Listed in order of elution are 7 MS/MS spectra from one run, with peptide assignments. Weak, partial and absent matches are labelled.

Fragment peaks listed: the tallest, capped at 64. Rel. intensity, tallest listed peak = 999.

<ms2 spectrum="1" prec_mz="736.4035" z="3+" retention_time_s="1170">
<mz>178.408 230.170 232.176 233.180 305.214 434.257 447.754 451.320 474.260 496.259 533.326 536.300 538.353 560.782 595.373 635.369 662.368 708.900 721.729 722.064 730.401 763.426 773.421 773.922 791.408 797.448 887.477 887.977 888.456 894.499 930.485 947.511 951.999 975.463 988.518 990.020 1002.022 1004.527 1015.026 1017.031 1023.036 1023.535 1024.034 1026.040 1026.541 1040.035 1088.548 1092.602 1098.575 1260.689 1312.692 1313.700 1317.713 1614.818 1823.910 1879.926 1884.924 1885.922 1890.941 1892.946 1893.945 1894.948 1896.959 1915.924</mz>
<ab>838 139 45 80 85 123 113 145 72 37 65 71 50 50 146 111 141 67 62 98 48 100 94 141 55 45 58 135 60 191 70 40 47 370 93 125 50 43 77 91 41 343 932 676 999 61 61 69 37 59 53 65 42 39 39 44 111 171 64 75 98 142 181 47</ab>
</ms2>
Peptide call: [TMTpro]-EVEERPAPTPW[Oxidation]GSK[TMTpro]
Est. probability: 0.75
Alternative assignments: none found
Ion assignments: 451.32: y1, 538.35: y2, 595.37: y3, 797.45: y4, 894.50: y5, 447.75: y5^2, 1092.60: y7, 1260.69: y9, 708.90: y10^2, 773.42: y11^2, 887.48: y13^2, 434.26: b1, 533.33: b2, 662.37: b3, 791.41: b4, 947.51: b5, 474.26: b5^2, 1313.70: b9, 930.49: b5-NH3, 1098.58: b7-NH3, 730.40: precursor-H2O^3, 305.21: whole tag, 773.92: y11^2 iso1

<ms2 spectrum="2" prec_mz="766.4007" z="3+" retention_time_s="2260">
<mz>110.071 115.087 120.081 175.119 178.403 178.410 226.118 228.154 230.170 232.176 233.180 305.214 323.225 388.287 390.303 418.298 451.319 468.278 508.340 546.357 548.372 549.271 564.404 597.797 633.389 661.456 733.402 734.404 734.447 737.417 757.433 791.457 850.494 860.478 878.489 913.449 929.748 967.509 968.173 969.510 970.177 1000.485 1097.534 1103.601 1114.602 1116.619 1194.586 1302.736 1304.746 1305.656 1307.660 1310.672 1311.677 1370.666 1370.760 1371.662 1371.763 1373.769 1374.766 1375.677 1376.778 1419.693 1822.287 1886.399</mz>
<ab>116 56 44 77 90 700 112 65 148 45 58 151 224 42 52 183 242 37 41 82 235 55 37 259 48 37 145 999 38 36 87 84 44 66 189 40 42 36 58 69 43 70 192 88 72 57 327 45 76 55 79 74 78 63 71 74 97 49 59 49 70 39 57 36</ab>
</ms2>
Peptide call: [TMTpro]-LSAGTGSPQPPSFTYAQQR
Est. probability: 0.99
Alternative assignments: none found
Ion assignments: 175.12: y1, 913.45: y7, 1000.49: y8, 1097.53: y9, 549.27: y9^2, 1194.59: y10, 597.80: y10^2, 1419.69: y12, 418.30: b1, 633.39: b4, 791.46: b6, 878.49: b7, 1103.60: b9, 860.48: b7-H2O, 390.30: a1, 548.37: a3, 850.49: a7, 120.08: immonium F, 305.21: whole tag

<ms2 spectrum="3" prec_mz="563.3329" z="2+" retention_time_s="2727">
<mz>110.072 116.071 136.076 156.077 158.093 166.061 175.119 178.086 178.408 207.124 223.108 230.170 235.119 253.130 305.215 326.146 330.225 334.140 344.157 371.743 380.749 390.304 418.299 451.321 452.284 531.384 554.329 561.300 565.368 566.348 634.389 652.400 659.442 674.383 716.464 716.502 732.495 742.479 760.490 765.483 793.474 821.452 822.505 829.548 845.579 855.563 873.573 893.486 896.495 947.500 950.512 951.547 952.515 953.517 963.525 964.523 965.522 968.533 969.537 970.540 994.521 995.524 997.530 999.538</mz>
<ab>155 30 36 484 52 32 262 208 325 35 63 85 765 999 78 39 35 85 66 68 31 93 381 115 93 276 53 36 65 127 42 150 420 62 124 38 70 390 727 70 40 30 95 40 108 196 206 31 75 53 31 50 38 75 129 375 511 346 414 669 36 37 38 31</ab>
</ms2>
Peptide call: [TMTpro]-FLSLGER
Est. probability: 0.85
Alternative assignments: none found
Ion assignments: 175.12: y1, 561.30: y5, 674.38: y6, 452.28: b1, 565.37: b2, 652.40: b3, 765.48: b4, 822.51: b5, 951.55: b6, 158.09: y1-NH3, 344.16: y3-NH3, 634.39: b3-H2O, 554.33: precursor-H2O^2, 305.22: whole tag

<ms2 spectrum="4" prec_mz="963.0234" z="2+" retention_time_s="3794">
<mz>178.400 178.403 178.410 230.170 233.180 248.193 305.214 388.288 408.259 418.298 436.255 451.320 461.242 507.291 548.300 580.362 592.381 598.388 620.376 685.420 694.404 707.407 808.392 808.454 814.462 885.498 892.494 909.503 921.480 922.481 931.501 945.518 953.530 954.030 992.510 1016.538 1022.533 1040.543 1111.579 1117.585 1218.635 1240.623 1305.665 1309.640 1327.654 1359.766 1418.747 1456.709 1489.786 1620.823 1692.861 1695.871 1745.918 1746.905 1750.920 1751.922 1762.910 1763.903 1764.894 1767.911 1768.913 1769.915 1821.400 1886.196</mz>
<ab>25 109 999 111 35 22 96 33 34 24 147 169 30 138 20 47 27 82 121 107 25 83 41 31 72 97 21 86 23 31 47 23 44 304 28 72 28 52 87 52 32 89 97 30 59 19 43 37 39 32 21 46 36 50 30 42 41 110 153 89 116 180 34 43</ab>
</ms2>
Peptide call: [TMTpro]-MALSTTMAESFK[TMTpro]
Est. probability: 0.99
Alternative assignments: none found
Ion assignments: 451.32: y1, 598.39: y2, 685.42: y3, 814.46: y4, 885.50: y5, 1016.54: y6, 1117.59: y7, 1218.64: y8, 1305.67: y9, 1418.75: y10, 1489.79: y11, 436.26: b1, 507.29: b2, 620.38: b3, 707.41: b4, 808.45: b5, 909.50: b6, 1040.54: b7, 1111.58: b8, 1240.62: b9, 1327.65: b10, 1022.53: b7-H2O, 1309.64: b10-H2O, 1456.71: b11-H2O, 408.26: a1, 592.38: a3, 305.21: whole tag

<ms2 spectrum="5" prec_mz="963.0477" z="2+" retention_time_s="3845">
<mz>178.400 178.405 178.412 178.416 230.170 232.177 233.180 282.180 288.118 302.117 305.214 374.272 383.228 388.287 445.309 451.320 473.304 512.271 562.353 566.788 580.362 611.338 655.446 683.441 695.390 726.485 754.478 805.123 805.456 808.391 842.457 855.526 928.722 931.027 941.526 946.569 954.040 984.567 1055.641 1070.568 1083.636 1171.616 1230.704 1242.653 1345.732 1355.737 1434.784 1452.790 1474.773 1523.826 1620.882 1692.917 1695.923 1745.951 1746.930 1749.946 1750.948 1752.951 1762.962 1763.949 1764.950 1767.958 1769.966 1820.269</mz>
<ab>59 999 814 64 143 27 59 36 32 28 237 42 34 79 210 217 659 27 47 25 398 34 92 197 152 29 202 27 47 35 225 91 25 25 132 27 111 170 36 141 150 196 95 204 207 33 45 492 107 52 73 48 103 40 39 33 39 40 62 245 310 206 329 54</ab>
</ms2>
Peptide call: [TMTpro]-PAPLATEVFDEK[TMTpro]
Est. probability: 0.99
Alternative assignments: none found
Ion assignments: 451.32: y1, 580.36: y2, 695.39: y3, 842.46: y4, 941.53: y5, 1070.57: y6, 1171.62: y7, 1242.65: y8, 1355.74: y9, 1452.79: y10, 1523.83: y11, 473.30: b2, 683.44: b4, 754.48: b5, 855.53: b6, 984.57: b7, 1083.64: b8, 1230.70: b9, 1345.73: b10, 1474.77: b11, 562.35: y2-H2O, 1434.78: y10-H2O, 374.27: a1, 445.31: a2, 655.45: a4, 726.49: a5, 1055.64: a8, 954.04: precursor-H2O^2, 282.18: internal APL, 383.23: internal PLAT, 512.27: internal PLATE, 611.34: internal PLATEV, 305.21: whole tag

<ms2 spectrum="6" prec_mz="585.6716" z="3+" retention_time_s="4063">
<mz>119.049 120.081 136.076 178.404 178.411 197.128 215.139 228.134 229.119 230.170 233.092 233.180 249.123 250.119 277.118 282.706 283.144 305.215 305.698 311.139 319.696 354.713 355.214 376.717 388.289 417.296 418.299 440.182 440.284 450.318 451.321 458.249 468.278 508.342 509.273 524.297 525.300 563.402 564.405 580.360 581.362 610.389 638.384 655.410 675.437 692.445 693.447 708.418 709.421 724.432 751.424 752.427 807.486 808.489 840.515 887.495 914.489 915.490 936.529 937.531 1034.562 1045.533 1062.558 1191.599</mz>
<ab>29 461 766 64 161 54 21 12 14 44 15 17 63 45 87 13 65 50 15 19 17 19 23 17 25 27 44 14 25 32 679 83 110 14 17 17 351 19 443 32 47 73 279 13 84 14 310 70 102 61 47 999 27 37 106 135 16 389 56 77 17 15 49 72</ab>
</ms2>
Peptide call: [TMTpro]-YGINYFEIK[TMTpro]
Est. probability: 0.99
Alternative assignments: none found
Ion assignments: 451.32: y1, 564.41: y2, 282.71: y2^2, 693.45: y3, 840.52: y4, 468.28: b1, 525.30: b2, 638.38: b3, 752.43: b4, 915.49: b5, 1062.56: b6, 1191.60: b7, 675.44: y3-H2O, 1045.53: b6-NH3, 440.28: a1, 610.39: a3, 724.43: a4, 887.50: a5, 1034.56: a6, 228.13: internal IN, 249.12: internal FE-CO, 277.12: internal FE, 283.14: internal YF-CO, 311.14: internal YF, 440.18: internal YFE, 120.08: immonium F, 136.08: immonium Y, 305.22: whole tag

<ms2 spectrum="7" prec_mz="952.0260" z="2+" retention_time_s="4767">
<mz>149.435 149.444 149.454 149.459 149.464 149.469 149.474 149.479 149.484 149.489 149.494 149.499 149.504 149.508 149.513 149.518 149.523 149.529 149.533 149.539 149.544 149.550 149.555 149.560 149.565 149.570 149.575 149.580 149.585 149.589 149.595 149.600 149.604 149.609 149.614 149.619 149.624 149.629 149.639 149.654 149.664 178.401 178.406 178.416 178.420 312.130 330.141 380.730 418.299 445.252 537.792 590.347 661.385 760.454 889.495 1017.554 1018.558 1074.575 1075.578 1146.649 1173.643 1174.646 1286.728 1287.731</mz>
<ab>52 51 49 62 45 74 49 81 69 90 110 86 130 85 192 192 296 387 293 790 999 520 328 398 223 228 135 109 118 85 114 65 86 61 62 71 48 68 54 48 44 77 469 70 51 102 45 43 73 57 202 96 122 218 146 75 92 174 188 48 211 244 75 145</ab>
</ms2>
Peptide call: [TMTpro]-LGDAVEQGVINNTVLG
Est. probability: 0.90
Alternative assignments: none found
Ion assignments: 418.30: b1, 590.35: b3, 661.39: b4, 760.45: b5, 889.50: b6, 1017.55: b7, 1074.58: b8, 1173.64: b9, 1286.73: b10, 1018.56: b7 iso1, 1075.58: b8 iso1, 1174.65: b9 iso1

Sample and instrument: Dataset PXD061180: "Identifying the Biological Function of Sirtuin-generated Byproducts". Source species: Homo sapiens. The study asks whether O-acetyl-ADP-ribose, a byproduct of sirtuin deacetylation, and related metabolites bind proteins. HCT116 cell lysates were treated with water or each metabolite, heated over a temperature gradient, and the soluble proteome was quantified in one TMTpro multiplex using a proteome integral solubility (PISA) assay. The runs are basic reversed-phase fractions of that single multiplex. Sample details: strain: HCT116; material: cell lysate; extract: soluble fraction after 48-58 °C heat gradient; multiplexed treatments: water control, O-acetyl-ADP-ribose, ADP-ribose, nicotinamide, NAD, AMP (1 mM each). Protease used: trypsin. MS instrument: Orbitrap Fusion Lumos | fragmentation: HCD.